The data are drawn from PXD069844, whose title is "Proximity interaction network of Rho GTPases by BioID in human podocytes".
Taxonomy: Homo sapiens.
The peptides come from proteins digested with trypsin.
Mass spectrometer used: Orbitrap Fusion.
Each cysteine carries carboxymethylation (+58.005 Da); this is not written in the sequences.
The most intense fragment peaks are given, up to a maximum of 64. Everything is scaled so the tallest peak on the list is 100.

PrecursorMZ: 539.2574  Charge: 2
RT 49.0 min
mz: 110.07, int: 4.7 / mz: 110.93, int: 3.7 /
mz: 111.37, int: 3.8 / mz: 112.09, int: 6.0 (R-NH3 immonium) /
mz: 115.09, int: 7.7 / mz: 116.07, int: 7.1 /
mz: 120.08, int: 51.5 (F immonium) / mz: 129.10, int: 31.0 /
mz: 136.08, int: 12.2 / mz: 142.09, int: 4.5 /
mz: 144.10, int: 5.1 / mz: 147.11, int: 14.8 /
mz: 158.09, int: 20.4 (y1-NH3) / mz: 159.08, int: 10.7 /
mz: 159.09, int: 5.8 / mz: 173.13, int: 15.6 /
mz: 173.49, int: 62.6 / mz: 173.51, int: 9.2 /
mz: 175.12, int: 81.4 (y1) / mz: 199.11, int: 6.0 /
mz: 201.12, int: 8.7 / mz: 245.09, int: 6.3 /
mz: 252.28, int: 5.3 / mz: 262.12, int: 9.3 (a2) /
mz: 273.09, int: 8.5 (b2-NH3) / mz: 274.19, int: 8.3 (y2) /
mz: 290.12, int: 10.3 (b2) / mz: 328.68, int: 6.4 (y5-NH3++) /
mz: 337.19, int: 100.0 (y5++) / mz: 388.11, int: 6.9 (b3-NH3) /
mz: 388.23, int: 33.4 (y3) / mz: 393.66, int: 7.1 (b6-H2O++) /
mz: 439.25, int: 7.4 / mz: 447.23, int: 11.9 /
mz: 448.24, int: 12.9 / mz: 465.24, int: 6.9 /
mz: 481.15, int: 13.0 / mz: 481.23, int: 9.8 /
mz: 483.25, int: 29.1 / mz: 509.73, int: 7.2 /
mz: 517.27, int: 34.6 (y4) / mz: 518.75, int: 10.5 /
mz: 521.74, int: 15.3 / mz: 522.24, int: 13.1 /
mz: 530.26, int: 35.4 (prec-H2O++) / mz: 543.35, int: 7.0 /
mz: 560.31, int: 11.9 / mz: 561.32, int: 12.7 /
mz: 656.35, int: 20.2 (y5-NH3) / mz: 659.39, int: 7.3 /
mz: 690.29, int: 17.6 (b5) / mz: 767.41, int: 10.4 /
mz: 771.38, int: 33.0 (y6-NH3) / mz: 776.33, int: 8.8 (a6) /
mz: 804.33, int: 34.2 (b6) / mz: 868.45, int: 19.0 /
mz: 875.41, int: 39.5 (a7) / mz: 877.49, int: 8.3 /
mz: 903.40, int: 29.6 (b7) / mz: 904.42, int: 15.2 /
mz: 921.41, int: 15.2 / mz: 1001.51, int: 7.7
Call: [Formyl]-NFDRENVR
Confidence in the match: favoured